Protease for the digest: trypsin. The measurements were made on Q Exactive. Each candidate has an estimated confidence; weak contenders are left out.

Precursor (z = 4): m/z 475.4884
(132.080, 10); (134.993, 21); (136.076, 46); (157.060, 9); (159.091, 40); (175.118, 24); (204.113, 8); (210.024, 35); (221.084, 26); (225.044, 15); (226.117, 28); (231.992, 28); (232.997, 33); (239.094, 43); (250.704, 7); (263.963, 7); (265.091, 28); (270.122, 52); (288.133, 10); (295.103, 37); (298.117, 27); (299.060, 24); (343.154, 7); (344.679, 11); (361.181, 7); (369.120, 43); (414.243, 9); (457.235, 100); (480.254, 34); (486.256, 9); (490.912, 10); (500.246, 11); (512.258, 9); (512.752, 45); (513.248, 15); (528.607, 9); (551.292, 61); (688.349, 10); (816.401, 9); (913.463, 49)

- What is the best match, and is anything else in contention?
  EWLDKWQPGAHAGTFR - high

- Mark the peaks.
  457.235 (y9^2+); 551.292 (y5); 913.463 (y9); 512.752 (y10-17^2+); 159.091 (Imm-W); 480.254 (y4); 226.117 (internal QP); 298.117 (b2-18); 175.118 (y1); 344.679 (y6^2+); 288.133 (a2); 688.349 (y6); 490.912 (y13^3+); 816.401 (y8); 512.258 (y10-18^2+); 528.607 (y14^3+)